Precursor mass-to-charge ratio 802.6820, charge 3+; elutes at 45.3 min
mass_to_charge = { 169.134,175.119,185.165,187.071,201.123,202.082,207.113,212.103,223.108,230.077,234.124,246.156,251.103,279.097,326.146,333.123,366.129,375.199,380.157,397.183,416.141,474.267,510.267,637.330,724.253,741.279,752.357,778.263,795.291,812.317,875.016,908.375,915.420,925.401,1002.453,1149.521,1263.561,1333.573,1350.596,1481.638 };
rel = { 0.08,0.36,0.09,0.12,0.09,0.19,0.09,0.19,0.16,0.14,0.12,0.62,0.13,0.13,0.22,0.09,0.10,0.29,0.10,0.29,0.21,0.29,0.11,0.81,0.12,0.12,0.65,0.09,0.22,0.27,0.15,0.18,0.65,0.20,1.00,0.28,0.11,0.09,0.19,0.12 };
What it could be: {"ADNDPNNAIMSNFSYDYVEAR": "99%"}
PTMs: none
Molecular formula: C102H148N28O38S
Calculated mass: 2405.0230 Da
Bonds covered: 16 of 20
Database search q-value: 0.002
Taxon: Aliivibrio salmonicida
Peptide ends: one end was not made by the enzyme
Order not shown by the fragments: A1-D2, N3-D4, P5-N7
Labelled peaks: 175.119 (y1), 187.071 (b2), 202.082 (int(SN)), 212.103 (int(PN)), 223.108 (int(SY-CO)), 230.077 (int(DN)), 246.156 (y2), 251.103 (int(SY)), 279.097 (int(YD)), 326.146 (int(PNN)), 333.123 (int(MSN)), 366.129 (int(SYD)), 375.199 (y3), 397.183 (int(PNNA)), 416.141 (b4), 474.267 (y4), 510.267 (int(PNNAI)), 637.330 (y5), 724.253 (b7-NH3), 741.279 (b7), 752.357 (y6), 795.291 (b8-NH3), 812.317 (b8), 908.375 (b9-NH3), 915.420 (y7), 925.401 (b9), 1002.453 (y8), 1149.521 (y9), 1263.561 (y10), 1333.573 (y11-NH3), 1350.596 (y11), 1481.638 (y12)

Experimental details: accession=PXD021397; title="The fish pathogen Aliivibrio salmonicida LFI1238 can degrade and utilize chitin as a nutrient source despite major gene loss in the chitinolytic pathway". The sample was prepared from Aliivibrio salmonicida LFI1238. Proteins were subjected to digestion with trypsin. Fragmentation: HCD; instrument: Q Exactive.